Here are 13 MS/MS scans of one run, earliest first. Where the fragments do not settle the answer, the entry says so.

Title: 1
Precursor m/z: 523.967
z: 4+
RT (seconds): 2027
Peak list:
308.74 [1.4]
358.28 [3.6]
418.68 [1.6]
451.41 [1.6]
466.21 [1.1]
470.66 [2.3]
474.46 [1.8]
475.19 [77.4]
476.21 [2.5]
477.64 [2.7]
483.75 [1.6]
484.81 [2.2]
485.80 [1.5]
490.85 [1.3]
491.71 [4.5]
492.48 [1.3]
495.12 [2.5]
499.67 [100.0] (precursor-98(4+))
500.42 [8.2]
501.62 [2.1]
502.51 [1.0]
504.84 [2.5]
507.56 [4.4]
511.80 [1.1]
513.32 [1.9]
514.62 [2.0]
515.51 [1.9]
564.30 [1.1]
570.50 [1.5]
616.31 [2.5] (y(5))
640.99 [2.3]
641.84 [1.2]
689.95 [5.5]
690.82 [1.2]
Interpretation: REGKEDEAS[Phospho]T[Phospho]DVDEKPK, 90%
Bonds covered: 1 of 16 | Residues whose order the peaks leave open: R1-V12, D13-K17

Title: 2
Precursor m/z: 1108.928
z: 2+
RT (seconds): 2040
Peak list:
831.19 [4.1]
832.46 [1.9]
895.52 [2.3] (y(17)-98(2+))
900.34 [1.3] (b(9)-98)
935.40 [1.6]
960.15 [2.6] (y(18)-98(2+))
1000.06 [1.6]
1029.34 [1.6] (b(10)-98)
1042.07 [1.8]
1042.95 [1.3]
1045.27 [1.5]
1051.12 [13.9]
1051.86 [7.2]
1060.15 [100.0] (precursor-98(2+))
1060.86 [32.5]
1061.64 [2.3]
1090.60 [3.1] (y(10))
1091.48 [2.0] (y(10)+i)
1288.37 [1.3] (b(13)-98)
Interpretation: AEEEGGS[Phospho]EEEGSDRSPQESK, 50% / AEEEGGSEEEGSDRS[Phospho]PQESK, 25% / AEEEGGSEEEGS[Phospho]DRSPQESK, 10% / AEEEGGSEEEGSDRSPQES[Phospho]K, 5%

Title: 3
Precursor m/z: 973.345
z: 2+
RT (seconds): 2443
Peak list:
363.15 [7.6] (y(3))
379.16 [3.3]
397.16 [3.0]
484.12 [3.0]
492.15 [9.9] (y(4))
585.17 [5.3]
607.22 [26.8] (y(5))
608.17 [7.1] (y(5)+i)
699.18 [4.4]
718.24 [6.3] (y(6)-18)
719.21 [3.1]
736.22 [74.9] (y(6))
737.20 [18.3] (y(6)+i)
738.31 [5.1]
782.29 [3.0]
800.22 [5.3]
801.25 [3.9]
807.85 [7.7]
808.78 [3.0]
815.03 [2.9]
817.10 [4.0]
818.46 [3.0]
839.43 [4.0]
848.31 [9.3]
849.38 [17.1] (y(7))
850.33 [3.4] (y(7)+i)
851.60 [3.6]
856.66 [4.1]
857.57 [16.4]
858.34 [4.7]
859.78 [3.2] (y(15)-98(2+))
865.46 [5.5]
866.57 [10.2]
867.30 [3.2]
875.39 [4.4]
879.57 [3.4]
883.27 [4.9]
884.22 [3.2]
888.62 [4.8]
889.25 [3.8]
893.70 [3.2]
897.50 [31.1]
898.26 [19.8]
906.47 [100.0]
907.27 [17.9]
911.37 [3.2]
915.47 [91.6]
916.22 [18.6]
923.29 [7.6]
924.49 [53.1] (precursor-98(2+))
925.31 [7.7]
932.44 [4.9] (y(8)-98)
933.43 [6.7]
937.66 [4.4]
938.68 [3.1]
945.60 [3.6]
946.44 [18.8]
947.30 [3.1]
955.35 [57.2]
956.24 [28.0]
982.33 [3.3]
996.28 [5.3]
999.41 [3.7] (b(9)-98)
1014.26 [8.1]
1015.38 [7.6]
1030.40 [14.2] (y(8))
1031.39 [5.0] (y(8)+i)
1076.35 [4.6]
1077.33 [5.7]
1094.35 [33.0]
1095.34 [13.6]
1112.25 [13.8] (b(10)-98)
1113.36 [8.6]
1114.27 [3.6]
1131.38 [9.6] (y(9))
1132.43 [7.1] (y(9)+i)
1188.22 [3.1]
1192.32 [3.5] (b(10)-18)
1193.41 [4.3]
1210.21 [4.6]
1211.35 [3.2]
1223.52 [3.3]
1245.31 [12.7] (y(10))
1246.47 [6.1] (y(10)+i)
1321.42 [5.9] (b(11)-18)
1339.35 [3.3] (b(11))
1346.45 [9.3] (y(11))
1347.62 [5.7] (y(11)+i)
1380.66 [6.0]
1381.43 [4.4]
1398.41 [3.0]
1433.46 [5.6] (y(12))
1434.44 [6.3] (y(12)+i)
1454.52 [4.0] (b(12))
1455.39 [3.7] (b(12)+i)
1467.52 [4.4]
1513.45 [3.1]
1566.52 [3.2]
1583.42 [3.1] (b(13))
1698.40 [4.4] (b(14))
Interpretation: ESS[Phospho]ESTNTT[Phospho]IEDEDTK, 65% / ES[Phospho]SESTNTT[Phospho]IEDEDTK, 25% / ESSES[Phospho]TNTT[Phospho]IEDEDTK, 5%

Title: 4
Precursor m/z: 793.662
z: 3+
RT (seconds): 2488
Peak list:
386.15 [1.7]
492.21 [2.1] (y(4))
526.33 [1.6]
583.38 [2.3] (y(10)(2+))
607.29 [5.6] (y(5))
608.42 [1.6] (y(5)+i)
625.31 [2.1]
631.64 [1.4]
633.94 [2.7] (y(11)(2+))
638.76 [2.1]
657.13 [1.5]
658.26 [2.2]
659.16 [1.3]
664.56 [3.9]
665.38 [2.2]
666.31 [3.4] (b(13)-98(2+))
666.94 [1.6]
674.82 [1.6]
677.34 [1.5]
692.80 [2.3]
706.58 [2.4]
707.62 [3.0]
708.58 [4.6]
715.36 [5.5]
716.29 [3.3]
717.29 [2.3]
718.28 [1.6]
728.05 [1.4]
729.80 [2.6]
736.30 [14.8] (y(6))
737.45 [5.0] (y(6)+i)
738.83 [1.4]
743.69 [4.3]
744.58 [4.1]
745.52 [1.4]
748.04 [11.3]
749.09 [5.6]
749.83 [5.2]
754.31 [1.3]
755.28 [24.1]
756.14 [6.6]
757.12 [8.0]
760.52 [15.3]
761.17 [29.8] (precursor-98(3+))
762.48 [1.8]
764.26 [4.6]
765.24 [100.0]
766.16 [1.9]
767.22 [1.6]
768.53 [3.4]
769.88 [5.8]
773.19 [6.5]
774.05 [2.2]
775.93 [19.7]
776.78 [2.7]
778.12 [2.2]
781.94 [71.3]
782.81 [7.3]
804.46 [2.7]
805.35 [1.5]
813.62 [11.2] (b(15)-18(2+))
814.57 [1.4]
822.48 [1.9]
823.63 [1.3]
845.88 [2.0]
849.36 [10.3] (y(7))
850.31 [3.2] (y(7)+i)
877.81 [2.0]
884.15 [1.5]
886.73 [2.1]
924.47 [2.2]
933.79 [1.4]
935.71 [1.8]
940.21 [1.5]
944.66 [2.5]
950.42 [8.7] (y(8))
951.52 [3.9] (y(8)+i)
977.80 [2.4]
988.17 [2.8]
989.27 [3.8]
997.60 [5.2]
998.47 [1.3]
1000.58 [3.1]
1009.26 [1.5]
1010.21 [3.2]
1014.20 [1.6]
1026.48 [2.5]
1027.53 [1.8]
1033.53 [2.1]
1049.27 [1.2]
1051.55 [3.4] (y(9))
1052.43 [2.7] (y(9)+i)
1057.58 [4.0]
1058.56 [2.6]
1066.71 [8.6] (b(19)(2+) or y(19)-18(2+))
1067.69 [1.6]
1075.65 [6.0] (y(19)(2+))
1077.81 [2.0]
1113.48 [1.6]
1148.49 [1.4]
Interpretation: NDGVKES[Phospho]SESTNTTIEDEDTK, 50% / NDGVKESS[Phospho]ESTNTTIEDEDTK, 25% / NDGVKESSES[Phospho]TNTTIEDEDTK, 20%

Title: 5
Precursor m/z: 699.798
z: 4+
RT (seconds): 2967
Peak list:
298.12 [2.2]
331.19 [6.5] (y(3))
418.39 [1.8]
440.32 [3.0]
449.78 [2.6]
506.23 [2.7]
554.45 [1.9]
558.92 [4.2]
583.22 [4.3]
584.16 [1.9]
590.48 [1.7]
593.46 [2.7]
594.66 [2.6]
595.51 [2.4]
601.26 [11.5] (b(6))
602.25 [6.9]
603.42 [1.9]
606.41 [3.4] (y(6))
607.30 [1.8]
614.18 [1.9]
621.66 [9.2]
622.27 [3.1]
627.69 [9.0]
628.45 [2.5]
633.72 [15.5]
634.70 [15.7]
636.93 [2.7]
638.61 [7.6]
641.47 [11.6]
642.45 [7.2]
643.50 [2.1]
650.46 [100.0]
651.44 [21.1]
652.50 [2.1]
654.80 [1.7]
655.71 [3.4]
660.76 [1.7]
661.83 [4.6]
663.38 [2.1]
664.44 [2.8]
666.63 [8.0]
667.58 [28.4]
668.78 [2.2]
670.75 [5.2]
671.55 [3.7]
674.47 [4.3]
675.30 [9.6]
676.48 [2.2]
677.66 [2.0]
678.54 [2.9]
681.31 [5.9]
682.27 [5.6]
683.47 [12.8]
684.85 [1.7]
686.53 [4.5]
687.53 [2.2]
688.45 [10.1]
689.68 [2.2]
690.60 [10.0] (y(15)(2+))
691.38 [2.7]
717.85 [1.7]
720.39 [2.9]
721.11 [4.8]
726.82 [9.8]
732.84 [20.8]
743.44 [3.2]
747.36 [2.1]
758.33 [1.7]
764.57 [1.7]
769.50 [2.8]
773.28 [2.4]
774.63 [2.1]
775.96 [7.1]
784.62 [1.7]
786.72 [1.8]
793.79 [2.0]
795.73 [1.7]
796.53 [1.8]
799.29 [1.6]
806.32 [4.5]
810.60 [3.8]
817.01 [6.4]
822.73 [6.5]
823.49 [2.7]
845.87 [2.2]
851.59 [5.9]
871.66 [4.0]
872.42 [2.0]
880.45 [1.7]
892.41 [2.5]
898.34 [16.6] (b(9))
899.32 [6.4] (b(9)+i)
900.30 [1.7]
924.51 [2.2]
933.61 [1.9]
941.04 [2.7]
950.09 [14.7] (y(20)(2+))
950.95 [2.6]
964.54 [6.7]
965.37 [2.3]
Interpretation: EAAEAEPAEPSS[Phospho]PAAEAEGASASSTSSPK, 70% / EAAEAEPAEPS[Phospho]SPAAEAEGASASSTSSPK, 20%

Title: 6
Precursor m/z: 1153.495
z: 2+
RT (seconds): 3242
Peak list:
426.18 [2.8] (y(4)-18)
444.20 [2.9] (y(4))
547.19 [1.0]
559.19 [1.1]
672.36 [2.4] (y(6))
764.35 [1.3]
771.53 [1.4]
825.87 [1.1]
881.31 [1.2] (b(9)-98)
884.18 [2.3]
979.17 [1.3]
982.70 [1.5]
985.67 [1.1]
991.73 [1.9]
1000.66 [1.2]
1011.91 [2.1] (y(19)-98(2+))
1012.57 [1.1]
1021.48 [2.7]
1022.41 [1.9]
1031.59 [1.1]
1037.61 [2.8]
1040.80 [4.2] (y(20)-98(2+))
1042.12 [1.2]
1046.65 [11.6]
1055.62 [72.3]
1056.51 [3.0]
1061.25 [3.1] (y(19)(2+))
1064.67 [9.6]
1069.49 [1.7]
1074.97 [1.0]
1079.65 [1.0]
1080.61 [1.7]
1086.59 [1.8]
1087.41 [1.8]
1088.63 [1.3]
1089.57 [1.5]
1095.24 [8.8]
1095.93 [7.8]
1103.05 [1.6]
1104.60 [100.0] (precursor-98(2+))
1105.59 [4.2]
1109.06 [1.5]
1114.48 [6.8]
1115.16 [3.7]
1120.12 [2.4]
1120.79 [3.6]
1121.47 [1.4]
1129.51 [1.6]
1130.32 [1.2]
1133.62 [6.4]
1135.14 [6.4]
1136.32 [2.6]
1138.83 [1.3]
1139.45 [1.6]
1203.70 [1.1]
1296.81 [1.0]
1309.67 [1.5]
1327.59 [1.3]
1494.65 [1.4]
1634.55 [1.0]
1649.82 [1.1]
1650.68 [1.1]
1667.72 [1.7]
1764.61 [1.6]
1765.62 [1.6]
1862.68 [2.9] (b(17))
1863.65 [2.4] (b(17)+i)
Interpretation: KGS[Phospho]AEGSS[Phospho]DEEGKLVIDEPAK, 40% / KGS[Phospho]AEGS[Phospho]SDEEGKLVIDEPAK, 35% / KGSAEGS[Phospho]S[Phospho]DEEGKLVIDEPAK, 20%

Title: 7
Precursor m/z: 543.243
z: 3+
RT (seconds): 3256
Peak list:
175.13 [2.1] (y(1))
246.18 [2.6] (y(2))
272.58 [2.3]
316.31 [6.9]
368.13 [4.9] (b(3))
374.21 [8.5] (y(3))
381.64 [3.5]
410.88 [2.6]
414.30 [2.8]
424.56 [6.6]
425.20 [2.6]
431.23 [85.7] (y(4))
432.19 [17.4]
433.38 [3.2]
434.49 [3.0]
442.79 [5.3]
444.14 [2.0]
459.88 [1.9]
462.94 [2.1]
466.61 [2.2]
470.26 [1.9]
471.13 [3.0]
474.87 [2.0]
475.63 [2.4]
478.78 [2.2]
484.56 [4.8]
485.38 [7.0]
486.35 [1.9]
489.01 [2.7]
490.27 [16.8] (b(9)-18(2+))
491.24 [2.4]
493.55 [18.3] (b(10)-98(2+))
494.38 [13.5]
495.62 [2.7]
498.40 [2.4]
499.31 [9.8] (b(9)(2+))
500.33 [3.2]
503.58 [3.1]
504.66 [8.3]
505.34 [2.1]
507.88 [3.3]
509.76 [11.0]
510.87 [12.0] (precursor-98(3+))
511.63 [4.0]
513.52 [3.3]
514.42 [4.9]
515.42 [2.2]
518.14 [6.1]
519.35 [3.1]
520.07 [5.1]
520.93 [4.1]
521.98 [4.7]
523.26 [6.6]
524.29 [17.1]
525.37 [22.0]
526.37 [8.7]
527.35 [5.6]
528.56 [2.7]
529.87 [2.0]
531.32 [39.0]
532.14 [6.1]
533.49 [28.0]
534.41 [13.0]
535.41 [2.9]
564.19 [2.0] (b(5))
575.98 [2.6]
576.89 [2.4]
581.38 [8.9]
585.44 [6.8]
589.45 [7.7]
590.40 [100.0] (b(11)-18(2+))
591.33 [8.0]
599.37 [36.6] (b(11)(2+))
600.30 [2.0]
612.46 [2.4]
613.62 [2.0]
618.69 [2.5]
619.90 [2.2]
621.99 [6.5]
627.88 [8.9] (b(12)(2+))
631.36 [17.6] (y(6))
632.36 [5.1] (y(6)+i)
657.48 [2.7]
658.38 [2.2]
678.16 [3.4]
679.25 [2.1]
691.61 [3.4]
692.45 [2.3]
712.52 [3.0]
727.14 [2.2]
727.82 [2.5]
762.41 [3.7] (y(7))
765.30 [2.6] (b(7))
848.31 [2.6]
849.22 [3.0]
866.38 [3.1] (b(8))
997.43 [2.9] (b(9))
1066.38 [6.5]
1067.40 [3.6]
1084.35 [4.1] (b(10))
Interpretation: GET[Phospho]PVNSTMSIGQAR, 90% / GETPVNS[Phospho]TMSIGQAR, 10%
Bonds covered: 10 of 14 | Residues whose order the peaks leave open: G1-T3, P4-V5, N6-S7

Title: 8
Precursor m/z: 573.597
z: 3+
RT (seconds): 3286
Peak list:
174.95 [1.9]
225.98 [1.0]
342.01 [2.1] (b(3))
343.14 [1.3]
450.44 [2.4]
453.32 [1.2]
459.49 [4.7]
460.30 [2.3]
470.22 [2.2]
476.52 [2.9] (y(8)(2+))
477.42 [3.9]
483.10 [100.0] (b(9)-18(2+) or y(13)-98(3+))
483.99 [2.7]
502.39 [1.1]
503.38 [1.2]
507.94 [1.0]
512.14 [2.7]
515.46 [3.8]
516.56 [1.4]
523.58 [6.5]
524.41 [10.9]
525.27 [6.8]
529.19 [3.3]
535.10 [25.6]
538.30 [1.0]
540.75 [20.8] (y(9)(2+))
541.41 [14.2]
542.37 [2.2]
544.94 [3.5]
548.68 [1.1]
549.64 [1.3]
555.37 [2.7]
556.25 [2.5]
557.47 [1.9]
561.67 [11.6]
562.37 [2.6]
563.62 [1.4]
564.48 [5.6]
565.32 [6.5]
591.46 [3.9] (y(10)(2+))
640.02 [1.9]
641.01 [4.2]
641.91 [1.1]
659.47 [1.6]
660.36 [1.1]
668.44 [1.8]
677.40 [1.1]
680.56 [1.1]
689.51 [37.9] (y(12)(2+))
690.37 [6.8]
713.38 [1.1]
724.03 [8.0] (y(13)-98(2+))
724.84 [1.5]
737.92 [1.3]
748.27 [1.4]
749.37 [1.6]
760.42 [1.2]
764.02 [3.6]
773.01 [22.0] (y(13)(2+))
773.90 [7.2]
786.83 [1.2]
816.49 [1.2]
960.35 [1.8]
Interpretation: SSS[Phospho]PVTELTARS[Phospho]PVK, 95%
Bonds covered: 5 of 14 | Residues whose order the peaks leave open: P4-V5, L8-K15

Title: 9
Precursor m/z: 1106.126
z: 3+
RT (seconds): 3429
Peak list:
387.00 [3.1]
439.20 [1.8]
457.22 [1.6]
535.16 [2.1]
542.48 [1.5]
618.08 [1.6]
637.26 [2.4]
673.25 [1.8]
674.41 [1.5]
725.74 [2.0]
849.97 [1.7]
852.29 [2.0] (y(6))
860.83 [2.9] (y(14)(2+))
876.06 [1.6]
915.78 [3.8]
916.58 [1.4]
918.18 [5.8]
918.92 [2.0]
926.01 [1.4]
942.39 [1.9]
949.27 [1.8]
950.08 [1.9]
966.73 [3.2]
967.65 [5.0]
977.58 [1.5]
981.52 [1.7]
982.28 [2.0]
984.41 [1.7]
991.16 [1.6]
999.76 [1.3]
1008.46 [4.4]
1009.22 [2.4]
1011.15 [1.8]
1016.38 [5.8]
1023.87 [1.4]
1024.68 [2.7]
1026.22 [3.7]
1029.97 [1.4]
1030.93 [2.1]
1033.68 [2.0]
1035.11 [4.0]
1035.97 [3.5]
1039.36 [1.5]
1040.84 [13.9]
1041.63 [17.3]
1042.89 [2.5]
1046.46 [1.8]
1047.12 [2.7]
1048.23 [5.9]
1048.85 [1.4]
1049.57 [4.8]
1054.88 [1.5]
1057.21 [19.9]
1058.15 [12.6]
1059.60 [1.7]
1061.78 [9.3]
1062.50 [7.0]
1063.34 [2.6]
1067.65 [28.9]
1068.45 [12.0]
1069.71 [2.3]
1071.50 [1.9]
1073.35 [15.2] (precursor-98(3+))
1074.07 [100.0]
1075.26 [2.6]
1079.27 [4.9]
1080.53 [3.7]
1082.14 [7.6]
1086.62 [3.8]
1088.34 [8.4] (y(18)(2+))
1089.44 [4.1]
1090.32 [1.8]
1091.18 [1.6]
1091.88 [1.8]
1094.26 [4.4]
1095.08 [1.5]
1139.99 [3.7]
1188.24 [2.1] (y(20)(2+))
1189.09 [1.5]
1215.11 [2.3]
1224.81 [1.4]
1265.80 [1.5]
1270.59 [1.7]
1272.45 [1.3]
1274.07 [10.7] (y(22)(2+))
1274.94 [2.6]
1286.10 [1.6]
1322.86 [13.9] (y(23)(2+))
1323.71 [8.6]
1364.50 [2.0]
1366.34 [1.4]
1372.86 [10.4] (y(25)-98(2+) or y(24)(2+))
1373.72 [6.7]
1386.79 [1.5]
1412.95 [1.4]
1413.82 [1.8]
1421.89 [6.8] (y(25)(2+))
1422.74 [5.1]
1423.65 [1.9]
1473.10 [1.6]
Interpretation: GDGGSTPTPGDSLQNPDTAS[Phospho]EALSEPES[Phospho]QRR, 45% / GDGGSTPTPGDSLQNPDTAS[Phospho]EALS[Phospho]EPESQRR, 25% / GDGGSTPTPGDSLQNPDTASEALS[Phospho]EPES[Phospho]QRR, 15% / GDGGSTPTPGDSLQNPDT[Phospho]ASEALSEPES[Phospho]QRR, 5%

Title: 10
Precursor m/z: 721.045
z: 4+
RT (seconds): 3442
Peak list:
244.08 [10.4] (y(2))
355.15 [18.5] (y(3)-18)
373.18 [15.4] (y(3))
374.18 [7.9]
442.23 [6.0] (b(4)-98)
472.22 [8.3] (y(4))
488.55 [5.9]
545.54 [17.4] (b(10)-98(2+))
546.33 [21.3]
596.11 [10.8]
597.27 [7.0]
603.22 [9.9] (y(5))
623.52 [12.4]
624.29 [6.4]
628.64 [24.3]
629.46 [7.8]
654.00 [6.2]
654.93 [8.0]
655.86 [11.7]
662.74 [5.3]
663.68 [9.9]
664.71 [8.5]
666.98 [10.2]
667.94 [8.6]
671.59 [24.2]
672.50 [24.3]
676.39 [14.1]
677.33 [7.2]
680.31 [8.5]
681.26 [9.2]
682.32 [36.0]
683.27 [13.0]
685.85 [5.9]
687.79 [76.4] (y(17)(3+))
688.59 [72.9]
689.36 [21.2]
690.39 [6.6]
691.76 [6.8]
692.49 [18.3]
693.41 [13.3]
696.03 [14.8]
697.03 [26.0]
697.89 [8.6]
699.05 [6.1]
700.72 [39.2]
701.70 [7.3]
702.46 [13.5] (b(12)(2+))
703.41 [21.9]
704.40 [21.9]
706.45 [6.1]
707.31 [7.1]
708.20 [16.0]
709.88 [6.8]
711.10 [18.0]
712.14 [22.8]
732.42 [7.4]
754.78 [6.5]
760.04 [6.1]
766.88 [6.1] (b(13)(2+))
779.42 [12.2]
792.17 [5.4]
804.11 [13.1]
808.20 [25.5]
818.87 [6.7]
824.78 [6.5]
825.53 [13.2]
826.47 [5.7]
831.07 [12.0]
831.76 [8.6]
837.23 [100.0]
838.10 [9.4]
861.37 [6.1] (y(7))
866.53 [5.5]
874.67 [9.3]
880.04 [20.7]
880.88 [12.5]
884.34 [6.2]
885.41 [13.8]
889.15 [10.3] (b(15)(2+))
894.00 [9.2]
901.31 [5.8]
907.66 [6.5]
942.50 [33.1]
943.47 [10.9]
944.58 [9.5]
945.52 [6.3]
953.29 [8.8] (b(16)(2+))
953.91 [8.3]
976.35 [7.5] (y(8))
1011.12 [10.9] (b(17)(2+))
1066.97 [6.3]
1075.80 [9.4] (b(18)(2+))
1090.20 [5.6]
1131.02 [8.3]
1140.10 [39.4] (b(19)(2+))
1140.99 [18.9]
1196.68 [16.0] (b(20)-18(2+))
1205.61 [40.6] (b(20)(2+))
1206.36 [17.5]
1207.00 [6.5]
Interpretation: ETQT[Phospho]PLATHQSEEDEEDEEMVEPK, 70% / ET[Phospho]QTPLATHQSEEDEEDEEMVEPK, 15% / ETQTPLATHQS[Phospho]EEDEEDEEMVEPK, 5%

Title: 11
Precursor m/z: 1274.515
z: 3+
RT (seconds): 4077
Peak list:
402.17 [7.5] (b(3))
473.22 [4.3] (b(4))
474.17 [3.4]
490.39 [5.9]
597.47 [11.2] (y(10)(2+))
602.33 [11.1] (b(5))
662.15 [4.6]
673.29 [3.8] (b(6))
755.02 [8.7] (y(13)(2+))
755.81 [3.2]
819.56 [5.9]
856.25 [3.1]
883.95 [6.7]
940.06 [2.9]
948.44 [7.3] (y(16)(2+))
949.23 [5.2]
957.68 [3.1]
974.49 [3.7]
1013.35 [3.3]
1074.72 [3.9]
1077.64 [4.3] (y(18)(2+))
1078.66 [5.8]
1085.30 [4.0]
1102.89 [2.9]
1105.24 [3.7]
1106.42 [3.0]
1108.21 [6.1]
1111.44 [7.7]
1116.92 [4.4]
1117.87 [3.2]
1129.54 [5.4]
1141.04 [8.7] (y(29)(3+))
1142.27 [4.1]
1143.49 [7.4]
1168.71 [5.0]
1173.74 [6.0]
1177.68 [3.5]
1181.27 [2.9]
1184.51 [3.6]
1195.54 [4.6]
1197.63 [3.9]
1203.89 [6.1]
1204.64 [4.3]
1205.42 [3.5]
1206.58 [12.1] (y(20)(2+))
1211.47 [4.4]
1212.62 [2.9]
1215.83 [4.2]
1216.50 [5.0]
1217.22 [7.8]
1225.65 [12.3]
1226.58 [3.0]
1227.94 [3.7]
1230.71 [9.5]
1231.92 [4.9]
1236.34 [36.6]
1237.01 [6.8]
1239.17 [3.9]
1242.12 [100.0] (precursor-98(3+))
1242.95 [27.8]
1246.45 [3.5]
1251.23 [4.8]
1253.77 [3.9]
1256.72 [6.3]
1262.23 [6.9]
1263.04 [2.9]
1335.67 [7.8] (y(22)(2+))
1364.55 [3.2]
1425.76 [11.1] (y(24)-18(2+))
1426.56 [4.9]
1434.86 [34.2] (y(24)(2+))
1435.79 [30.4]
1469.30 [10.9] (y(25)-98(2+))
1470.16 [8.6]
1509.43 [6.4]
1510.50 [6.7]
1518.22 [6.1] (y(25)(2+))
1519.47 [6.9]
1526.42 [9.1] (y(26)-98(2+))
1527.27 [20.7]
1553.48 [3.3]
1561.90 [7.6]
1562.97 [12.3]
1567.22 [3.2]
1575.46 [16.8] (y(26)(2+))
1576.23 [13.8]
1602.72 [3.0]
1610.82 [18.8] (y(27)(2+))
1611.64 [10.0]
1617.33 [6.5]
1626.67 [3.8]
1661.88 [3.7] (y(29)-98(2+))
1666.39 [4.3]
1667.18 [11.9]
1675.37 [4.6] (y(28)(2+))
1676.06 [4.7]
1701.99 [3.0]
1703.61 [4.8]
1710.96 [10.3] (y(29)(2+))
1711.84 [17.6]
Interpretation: [Acetyl]-MEVAEANS[Phospho]PTEEEEEEEEEGEETISEPRPHTR, 98%
Bonds covered: 12 of 31 | Residues whose order the peaks leave open: M1-V3, P9-T10, G20-E22, T23-R32

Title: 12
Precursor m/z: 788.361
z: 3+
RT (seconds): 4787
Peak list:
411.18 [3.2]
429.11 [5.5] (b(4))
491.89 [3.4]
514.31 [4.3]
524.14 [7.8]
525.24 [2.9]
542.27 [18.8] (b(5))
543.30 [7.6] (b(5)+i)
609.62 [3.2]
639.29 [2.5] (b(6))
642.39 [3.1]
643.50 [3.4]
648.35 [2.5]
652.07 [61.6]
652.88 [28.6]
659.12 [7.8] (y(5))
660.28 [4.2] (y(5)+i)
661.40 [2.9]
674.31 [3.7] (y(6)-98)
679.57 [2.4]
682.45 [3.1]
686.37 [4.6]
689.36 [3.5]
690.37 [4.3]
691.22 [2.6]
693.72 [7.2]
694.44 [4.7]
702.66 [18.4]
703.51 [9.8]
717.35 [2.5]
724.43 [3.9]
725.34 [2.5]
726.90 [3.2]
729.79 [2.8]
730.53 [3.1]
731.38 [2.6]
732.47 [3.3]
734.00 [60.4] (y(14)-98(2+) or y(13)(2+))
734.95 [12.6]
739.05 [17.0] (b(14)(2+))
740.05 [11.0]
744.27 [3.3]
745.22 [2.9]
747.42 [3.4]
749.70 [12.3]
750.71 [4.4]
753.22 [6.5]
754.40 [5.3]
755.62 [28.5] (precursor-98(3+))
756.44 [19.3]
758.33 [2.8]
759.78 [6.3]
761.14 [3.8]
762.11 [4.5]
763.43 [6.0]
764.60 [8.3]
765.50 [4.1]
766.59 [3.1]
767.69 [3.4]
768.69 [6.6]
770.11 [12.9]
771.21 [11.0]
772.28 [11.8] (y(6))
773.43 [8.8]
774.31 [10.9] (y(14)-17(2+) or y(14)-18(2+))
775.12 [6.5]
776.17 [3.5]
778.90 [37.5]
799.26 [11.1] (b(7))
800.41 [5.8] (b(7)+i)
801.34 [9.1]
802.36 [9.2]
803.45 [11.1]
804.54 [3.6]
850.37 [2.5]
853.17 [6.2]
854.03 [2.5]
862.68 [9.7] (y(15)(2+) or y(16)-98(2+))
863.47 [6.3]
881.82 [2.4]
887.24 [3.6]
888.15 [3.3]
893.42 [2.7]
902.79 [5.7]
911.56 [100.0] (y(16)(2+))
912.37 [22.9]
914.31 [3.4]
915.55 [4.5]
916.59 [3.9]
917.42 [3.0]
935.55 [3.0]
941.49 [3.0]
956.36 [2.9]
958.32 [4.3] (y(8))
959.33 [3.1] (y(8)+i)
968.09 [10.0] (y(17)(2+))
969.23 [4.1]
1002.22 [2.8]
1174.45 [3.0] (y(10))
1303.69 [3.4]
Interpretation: LSVEIPC[Carbamidomethyl]PPPVSEADLS[Phospho]TDEK, 75% / LSVEIPC[Carbamidomethyl]PPPVSEADLST[Phospho]DEK, 25%

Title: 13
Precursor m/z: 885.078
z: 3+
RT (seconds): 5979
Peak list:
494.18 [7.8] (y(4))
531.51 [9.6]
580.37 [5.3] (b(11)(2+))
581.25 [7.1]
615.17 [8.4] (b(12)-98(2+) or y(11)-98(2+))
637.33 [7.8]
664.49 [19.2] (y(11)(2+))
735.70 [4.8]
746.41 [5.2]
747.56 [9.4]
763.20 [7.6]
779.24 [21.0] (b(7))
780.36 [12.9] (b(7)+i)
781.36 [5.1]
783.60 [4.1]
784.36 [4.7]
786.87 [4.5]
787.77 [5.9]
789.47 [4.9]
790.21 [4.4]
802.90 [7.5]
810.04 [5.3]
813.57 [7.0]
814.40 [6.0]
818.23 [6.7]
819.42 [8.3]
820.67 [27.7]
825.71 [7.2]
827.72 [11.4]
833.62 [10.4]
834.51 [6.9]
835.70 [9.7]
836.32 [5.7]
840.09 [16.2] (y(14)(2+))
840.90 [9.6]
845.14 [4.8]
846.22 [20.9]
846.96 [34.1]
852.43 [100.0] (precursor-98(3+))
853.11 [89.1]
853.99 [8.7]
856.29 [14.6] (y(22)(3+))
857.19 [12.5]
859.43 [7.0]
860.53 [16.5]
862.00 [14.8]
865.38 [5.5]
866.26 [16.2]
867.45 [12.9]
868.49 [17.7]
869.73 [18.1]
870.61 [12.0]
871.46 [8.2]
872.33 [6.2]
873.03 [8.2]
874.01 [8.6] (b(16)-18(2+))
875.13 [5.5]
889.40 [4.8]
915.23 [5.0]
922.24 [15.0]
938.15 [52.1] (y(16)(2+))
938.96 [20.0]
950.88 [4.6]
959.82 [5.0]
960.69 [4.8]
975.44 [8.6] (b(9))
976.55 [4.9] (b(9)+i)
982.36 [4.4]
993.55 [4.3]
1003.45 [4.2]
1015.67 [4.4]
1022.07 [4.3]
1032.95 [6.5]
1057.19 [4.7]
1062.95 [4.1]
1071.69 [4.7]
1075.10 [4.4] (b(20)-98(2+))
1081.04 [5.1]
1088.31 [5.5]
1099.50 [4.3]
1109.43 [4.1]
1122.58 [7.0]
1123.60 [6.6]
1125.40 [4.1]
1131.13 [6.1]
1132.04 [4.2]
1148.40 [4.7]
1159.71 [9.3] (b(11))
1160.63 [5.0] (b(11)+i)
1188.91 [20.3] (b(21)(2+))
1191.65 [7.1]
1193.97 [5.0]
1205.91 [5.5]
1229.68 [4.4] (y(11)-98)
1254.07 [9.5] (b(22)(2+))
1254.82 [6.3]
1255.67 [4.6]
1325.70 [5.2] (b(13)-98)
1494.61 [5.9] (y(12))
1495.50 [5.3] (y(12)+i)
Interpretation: SHLVNEVPVLAS[Phospho]PDLLS[Phospho]EVSEMK, 85% / SHLVNEVPVLAS[Phospho]PDLLSEVS[Phospho]EMK, 15%
Bonds covered: 8 of 22 | Residues whose order the peaks leave open: H2-V7, P8-V9, L10-A11, P13-V19, S20-E21

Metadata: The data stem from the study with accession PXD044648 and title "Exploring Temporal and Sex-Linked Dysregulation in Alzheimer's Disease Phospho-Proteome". In terms of species, the sample is from Mus musculus. Sample details: material: hippocampus; time: 9 months of age; extract: TiO2-enriched phosphopeptides. Cleaved with trypsin. Spectra were recorded on LTQ Orbitrap Elite using CID fragmentation. Fragments were measured at unit resolution, so match them within 0.5 m/z.